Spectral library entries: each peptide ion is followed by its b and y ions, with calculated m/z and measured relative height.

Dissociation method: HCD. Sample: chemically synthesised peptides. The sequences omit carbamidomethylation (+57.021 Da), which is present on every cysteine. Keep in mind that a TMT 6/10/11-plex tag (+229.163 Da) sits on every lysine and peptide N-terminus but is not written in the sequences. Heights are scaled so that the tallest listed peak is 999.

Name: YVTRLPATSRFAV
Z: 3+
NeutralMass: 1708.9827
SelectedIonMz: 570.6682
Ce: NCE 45
mass: [118.086, 189.123, 336.192, 375.229, 393.234, 424.735, 431.771, 480.297, 492.302, 515.816, 559.327, 566.340, 579.325, 593.350, 609.851, 659.385, 680.373, 751.410, 848.462, 961.547, 1131.672, 1218.704]
ab: [190, 190, 20, 809, 999, 30, 150, 30, 989, 210, 30, 190, 150, 440, 310, 60, 300, 380, 899, 160, 20, 30]
ion: ["y1", "y2", "y3", "b4 2+", "b1", "y8 2+", "b5 2+", "b6 2+", "b2", "b7 2+", "y10 2+", "b8 2+", "y5", "b3", "y11 2+", "y12 2+", "y6", "y7", "y8", "y9", "b8", "b9"]

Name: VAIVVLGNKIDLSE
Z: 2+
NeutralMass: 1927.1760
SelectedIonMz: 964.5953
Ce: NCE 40
mass: [235.092, 329.239, 400.276, 513.360, 612.428, 676.955, 711.497, 733.497, 791.011, 824.581, 847.553, 881.602, 933.545, 995.645, 1047.588, 1104.610, 1217.694, 1316.762, 1415.831, 1599.952]
ab: [10, 619, 999, 789, 609, 100, 350, 30, 180, 110, 10, 40, 50, 30, 30, 100, 70, 50, 30, 10]
ion: ["y2", "b1", "b2", "b3", "b4", "b9 2+", "b5", "b10 2+", "b11 2+", "b6", "b12 2+", "b7", "y6", "b8", "y7", "y8", "y9", "y10", "y11", "y13"]

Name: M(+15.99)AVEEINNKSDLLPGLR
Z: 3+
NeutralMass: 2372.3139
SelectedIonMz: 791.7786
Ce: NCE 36
mass: [175.119, 377.206, 442.277, 448.243, 547.311, 555.361, 614.385, 668.445, 671.406, 676.354, 728.428, 783.472, 784.970, 805.396, 849.491, 853.445, 870.504, 909.987, 914.012, 963.547, 966.529, 999.065, 1100.108, 1455.848]
ab: [649, 150, 649, 50, 50, 100, 100, 999, 250, 50, 150, 100, 200, 100, 150, 250, 250, 100, 150, 150, 100, 450, 50, 50]
ion: ["y1", "b1", "y4", "b2", "b3", "y5", "y9 2+", "y6", "y10 2+", "b4", "y11 2+", "y7", "y12 2+", "b5", "y13 2+", "b11 2+", "y8", "b12 2+", "y14 2+", "y15 2+", "b13 2+", "y16 2+", "b16 2+", "y11"]

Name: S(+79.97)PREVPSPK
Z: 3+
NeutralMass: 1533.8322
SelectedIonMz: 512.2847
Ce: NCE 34
mass: [237.168, 325.665, 329.210, 376.276, 390.186, 397.169, 439.720, 473.328, 488.247, 531.763, 560.361, 569.843, 657.413, 756.482, 878.433, 885.524]
ab: [50, 230, 50, 60, 360, 350, 290, 310, 20, 20, 70, 999, 320, 50, 10, 30]
ion: ["y2 2+", "b3 2+", "y4 2+", "y1", "b4 2+", "b1", "b5 2+", "y2", "b6 2+", "b7 2+", "y3", "y8 2+", "y4", "y5", "b5", "y6"]

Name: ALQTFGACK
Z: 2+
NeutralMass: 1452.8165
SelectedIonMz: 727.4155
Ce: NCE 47
mass: [301.207, 376.276, 414.291, 536.306, 542.350, 607.344, 643.398, 664.365, 790.466, 811.433, 847.488, 912.481, 918.525, 1040.540]
ab: [999, 200, 420, 150, 310, 60, 110, 120, 30, 60, 60, 30, 10, 10]
ion: ["b1", "y1", "b2", "y2", "b3", "y3", "b4", "y4", "b5", "y5", "b6", "y6", "b7", "y7"]

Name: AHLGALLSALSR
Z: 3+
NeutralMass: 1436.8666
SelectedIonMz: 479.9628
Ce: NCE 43
mass: [175.119, 219.637, 262.151, 276.179, 301.207, 304.690, 340.208, 375.235, 396.750, 438.266, 446.272, 533.304, 551.350, 608.372, 646.388, 679.409, 759.472, 792.493, 830.509, 887.531]
ab: [180, 180, 50, 170, 370, 939, 290, 50, 20, 999, 110, 450, 80, 220, 270, 190, 80, 10, 30, 80]
ion: ["y1", "b2 2+", "y2", "b3 2+", "b1", "b4 2+", "b5 2+", "y3", "b6 2+", "b2", "y4", "y5", "b3", "b4", "y6", "b5", "y7", "b6", "y8", "y9"]

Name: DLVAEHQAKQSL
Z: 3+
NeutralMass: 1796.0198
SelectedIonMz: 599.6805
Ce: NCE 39
mass: [110.071, 132.102, 219.134, 345.197, 447.748, 458.281, 511.777, 520.806, 547.296, 557.350, 628.387, 704.450, 725.925, 757.429, 775.488, 894.488, 903.546, 1040.605]
ab: [999, 20, 10, 240, 310, 360, 220, 40, 90, 619, 549, 160, 20, 879, 320, 80, 160, 20]
ion: ["immonium H", "y1", "y2", "b1", "b6 2+", "b2", "b7 2+", "y7 2+", "b8 2+", "b3", "b4", "y4", "b9 2+", "b5", "y5", "b6", "y6", "y7"]